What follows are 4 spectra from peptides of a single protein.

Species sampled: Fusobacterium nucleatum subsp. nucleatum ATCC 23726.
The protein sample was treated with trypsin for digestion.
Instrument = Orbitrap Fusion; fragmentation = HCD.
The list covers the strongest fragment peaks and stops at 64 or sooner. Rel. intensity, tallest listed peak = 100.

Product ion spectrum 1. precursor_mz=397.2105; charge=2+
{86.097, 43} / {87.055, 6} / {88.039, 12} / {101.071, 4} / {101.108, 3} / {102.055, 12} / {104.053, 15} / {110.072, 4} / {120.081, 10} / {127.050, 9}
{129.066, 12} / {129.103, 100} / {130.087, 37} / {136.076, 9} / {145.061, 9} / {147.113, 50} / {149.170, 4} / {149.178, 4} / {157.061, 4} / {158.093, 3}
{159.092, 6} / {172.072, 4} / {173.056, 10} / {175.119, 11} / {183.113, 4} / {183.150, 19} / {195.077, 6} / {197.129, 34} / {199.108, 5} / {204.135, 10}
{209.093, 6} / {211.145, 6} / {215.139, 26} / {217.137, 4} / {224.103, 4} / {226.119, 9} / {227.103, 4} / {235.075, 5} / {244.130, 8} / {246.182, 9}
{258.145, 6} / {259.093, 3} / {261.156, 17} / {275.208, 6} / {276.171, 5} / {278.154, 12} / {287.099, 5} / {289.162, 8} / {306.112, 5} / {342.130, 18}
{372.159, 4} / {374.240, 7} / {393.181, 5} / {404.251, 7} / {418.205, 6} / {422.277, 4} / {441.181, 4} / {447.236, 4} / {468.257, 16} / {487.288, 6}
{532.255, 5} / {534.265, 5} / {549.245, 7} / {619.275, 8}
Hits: {"EIM[Oxidation]SAVK": "high, 95%"}
Peak annotations:
147.113 → y1 +K
246.182 → y2 +V
404.251 → y4 +SA
129.103 → y1-H2O
130.087 → y1-NH3
487.288 → y5-CH4SO
534.265 → y5-NH3
372.159 → b3-H2O
102.055 → a1
215.139 → a2
258.145 → internal SAV
306.112 → internal M[Oxidation]SA
86.097 → Imm-L/I
101.108 → Imm-K
104.053 → Imm-M

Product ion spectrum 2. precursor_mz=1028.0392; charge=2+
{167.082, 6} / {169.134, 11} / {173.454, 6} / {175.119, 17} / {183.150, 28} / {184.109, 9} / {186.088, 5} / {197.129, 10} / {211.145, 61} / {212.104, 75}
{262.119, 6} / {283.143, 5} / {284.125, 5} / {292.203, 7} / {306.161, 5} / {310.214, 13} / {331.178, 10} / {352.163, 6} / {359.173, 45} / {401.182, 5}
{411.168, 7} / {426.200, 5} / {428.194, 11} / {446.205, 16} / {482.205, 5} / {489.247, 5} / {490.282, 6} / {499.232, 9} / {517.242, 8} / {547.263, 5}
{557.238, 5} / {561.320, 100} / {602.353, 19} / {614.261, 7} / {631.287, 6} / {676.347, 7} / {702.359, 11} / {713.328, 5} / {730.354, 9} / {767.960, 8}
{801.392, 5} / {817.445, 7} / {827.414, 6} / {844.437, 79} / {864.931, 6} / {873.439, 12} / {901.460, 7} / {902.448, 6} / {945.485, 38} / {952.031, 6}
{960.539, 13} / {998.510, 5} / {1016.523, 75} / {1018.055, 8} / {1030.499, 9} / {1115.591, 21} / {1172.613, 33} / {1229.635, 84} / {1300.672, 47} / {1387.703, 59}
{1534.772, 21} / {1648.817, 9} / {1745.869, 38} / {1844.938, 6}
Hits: {"LPVPNFSAGGVATPADAALMR": "very high, 99%"}
Peak annotations:
175.119 → y1 +R
306.161 → y2 +M
490.282 → y4 +AL
561.320 → y5 +A
676.347 → y6 +D
844.437 → y8 +PA
945.485 → y9 +T
1016.523 → y10 +A
1115.591 → y11 +V
1172.613 → y12 +G
1229.635 → y13 +G
1300.672 → y14 +A
1387.703 → y15 +S
1534.772 → y16 +F
1648.817 → y17 +N
1745.869 → y18 +P
873.439 → y18++
1844.938 → y19 +V
211.145 → b2 +LP
310.214 → b3 +V
730.354 → y7-NH3
827.414 → y8-NH3
998.510 → y10-H2O
864.931 → y18-NH3++
292.203 → b3-H2O
183.150 → a2
169.134 → internal PV-CO
184.109 → internal PN-CO
186.088 → internal AGG
197.129 → internal PV
212.104 → internal PN
262.119 → internal NF
284.125 → internal PAD
359.173 → internal PNF
426.200 → internal PADAA
446.205 → internal PNFS
517.242 → internal PNFSA

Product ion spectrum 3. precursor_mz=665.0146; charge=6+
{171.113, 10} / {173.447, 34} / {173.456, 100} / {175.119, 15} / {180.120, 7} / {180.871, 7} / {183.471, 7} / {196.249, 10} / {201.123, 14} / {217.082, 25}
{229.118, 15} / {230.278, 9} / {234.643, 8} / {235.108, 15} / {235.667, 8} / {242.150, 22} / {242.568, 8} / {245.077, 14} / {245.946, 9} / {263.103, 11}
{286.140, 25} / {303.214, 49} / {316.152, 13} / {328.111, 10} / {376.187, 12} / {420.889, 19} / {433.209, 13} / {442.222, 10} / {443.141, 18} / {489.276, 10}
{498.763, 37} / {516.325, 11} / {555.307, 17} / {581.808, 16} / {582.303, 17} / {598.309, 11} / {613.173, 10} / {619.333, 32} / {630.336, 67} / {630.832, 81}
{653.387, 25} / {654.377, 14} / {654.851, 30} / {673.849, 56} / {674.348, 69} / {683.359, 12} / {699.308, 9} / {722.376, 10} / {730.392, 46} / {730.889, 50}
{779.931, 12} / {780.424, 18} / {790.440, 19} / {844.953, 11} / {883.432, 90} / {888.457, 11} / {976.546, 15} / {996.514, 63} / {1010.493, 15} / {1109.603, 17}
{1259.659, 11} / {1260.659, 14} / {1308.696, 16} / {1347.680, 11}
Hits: {"IGHFVEAEILQAIGIDFIDESEVLSPADSVHHVNKR": "very high, 99%"}
Peak annotations:
175.119 → y1 +R
303.214 → y2 +K
516.325 → y4 +VN
653.387 → y5 +H
790.440 → y6 +H
976.546 → y8 +SV
581.808 → y10++ +AD
1259.659 → y11 +P
630.336 → y11++
673.849 → y12++ +S
730.392 → y13++ +L
779.931 → y14++ +V
171.113 → b2 +IG
683.359 → b6
883.432 → b8 +AE
442.222 → b8++
996.514 → b9 +I
498.763 → b9++
1109.603 → b10 +L
555.307 → b10++
619.333 → b11++ +Q
1308.696 → b12 +A
654.851 → b12++
433.209 → b8-H2O++
844.953 → b16-H2O++
201.123 → internal LS
217.082 → internal ES
229.118 → internal VE
235.108 → internal DF-CO
242.150 → internal LQ
245.077 → internal DE
263.103 → internal DF
286.140 → internal GID
316.152 → internal SEV
376.187 → internal FVE
630.832 → y11++ isotope
674.348 → y12++ isotope
730.889 → y13++ isotope
1260.659 → y11 isotope

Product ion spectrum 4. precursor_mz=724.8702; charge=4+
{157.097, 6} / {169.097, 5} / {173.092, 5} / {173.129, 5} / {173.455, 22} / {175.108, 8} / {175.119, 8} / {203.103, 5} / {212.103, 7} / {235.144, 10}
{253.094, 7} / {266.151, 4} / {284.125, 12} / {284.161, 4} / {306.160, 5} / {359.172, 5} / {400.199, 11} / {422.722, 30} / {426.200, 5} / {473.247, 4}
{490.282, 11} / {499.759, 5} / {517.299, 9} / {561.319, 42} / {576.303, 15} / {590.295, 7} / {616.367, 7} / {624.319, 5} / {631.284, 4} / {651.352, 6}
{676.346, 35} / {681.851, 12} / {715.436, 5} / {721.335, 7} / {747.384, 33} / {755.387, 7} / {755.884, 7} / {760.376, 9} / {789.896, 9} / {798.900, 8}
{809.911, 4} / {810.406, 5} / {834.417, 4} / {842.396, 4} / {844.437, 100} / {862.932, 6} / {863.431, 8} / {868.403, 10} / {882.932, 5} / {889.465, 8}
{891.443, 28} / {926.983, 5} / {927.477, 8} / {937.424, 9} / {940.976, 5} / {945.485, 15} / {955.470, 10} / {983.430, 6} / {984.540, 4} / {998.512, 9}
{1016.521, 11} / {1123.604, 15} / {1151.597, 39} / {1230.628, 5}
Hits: {"YVHDNGRLPVPNFSAGGVATPADAALMR": "very high, 99%"}
Peak annotations:
175.119 → y1 +R
306.160 → y2 +M
490.282 → y4 +AL
561.319 → y5 +A
676.346 → y6 +D
747.384 → y7 +A
844.437 → y8 +P
422.722 → y8++
945.485 → y9 +T
473.247 → y9++
1016.521 → y10 +A
400.199 → b3 +YVH
842.396 → b7
955.470 → b8 +L
1151.597 → b10 +PV
576.303 → b10++
681.851 → b12++ +PN
755.387 → b13++ +F
798.900 → b14++ +S
834.417 → b15++ +A
862.932 → b16++ +G
891.443 → b17++ +G
940.976 → b18++ +V
927.477 → y9-H2O
998.512 → y10-H2O
499.759 → y10-H2O++
789.896 → b14-H2O++
882.932 → b17-NH3++
235.144 → a2
1123.604 → a10
157.097 → internal GV
169.097 → internal PA
173.092 → internal AT
212.103 → internal PN
253.094 → internal HD
284.125 → internal PAD
359.172 → internal PNF
426.200 → internal PADAA
755.884 → b13++ isotope
863.431 → b16++ isotope

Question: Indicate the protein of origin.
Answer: Pyridoxal 5'-phosphate synthase subunit PdxS (pdxS, Q8RDP7).

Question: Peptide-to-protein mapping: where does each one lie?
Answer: EIMSAVK (57-63), IGHFVEAEILQAIGIDFIDESEVLSPADSVHHVNKR (72-107), YVHDNGRLPVPNFSAGGVATPADAALMR (186-213), LPVPNFSAGGVATPADAALMR (193-213).

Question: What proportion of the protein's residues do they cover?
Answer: The protein has 280 residues and they cover 71 of them (25%).